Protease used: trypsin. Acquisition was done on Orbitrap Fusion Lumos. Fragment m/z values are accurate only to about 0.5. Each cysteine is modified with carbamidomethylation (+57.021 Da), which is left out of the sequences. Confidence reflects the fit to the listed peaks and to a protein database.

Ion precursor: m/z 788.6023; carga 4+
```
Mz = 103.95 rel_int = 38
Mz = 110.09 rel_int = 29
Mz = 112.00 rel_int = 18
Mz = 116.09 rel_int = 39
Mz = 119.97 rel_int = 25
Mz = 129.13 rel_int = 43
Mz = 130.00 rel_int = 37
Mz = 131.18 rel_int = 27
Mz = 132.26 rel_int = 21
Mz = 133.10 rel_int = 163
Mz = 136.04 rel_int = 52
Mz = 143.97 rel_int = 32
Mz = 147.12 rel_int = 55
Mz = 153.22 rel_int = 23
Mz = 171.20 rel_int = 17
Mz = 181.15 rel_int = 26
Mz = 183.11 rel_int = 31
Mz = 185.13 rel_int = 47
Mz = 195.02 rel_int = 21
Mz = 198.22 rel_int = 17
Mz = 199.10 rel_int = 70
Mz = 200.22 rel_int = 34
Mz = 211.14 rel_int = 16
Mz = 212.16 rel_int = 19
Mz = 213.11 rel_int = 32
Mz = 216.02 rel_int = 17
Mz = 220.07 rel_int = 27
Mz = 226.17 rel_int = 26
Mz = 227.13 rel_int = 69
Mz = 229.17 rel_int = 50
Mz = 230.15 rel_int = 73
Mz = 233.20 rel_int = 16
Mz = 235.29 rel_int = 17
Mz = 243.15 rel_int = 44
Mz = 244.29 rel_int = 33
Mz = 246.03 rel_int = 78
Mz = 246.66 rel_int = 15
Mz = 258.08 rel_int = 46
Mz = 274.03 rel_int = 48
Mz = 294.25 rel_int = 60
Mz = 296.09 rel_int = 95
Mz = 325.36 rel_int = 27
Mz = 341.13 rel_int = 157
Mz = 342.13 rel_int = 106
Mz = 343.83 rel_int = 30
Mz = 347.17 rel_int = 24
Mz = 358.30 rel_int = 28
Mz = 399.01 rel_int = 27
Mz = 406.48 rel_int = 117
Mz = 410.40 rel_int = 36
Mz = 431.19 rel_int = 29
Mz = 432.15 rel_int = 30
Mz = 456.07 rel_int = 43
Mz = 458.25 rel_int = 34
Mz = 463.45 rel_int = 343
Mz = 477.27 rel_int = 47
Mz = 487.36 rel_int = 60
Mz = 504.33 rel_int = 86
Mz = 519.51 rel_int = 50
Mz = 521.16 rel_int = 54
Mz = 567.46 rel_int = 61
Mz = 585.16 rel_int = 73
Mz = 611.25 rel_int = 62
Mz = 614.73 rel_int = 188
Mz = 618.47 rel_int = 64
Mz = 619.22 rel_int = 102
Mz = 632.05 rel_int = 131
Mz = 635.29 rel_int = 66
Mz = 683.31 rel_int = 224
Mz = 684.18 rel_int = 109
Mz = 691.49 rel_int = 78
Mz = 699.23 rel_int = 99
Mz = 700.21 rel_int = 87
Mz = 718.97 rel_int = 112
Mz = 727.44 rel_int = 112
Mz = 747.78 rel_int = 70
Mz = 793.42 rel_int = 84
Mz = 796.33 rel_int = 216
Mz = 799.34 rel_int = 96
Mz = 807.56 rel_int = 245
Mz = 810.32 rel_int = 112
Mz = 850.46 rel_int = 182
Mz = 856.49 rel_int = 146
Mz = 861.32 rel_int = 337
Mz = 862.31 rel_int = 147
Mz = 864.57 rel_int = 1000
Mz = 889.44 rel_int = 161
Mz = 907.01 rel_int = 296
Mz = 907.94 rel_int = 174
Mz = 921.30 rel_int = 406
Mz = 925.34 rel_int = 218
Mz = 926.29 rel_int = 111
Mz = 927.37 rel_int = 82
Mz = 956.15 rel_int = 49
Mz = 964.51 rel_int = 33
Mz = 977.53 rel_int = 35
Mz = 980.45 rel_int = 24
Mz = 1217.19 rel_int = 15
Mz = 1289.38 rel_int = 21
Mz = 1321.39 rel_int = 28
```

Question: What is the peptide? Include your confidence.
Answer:
* NARPEDLMNM[Oxidation]QHCNLLCLPENYQM[Oxidation]K - fairly confident
* NARPEDLM[Oxidation]NMQHCNLLCLPENYQM[Oxidation]K - doubtful
These differ only in where the modification sits.

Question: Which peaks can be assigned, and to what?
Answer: [(147.12, "y1 +K"), (294.25, "y2 +M[Oxidation]"), (585.16, "y4 +YQ"), (699.23, "y5 +N"), (925.34, "y7 +PE"), (463.45, "y7^2"), (683.31, "b6"), (796.33, "b7 +L"), (727.44, "b12^2"), (807.56, "b13^2 +C"), (864.57, "b14^2 +N"), (921.30, "b15^2 +L"), (977.53, "b16^2 +L"), (129.13, "y1-H2O"), (810.32, "y6-H2O"), (103.95, "imm(M)"), (110.09, "imm(H)"), (136.04, "imm(Y)"), (684.18, "b6+i"), (926.29, "y7+i")]

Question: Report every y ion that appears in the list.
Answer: y1, y2, y4, y5 and y7.